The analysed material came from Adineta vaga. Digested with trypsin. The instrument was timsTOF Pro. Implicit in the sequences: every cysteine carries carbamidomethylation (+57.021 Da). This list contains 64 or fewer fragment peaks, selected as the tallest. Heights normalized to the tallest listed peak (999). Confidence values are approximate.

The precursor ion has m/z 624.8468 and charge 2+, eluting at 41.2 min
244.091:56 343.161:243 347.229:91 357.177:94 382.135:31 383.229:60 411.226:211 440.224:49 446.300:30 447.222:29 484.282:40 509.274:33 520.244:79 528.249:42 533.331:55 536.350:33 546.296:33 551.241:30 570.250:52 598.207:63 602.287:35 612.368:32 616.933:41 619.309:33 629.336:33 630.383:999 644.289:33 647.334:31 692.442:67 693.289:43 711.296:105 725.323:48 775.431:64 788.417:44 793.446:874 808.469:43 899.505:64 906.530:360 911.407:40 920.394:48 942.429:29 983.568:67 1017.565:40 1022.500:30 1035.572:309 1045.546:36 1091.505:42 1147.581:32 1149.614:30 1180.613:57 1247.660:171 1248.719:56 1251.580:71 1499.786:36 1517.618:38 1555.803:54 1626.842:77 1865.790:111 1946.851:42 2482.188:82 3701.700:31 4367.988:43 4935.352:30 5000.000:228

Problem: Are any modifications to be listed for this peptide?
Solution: No, none to report.

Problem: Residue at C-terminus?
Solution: Lysine (K)

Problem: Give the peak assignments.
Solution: 630.383 -> y6 | 793.446 -> y7 | 906.530 -> y8 | 1035.572 -> y9 | 343.161 -> b3 | 357.177 -> int(NEL) | 347.229 -> y3 | 520.244 -> int(NELY) | 775.431 -> y7-18 | 383.229 -> int(PSVV) | 244.091 -> int(NE) | 533.331 -> y5 | 1017.565 -> y9-18 | 602.287 -> b5-17 | 619.309 -> b5 | 612.368 -> y6-18 | 446.300 -> y4 | 1149.614 -> y10 | 447.222 -> int(YPSV)

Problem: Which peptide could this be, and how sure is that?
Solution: VNELYPSVVTK (confidence 0.99)

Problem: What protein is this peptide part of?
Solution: Phosphoribosylglycinamide formyltransferase 1 (EDS130_LOCUS5271, A0A814LCH1, Adineta ricciae), residues 1107 to 1117 (other genes whose proteins hold it: 6).

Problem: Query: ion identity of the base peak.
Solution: For m/z 630.383, the assignment is y6: the last 6 residues (PSVVTK), charge 1+.

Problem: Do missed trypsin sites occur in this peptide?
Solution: None were missed.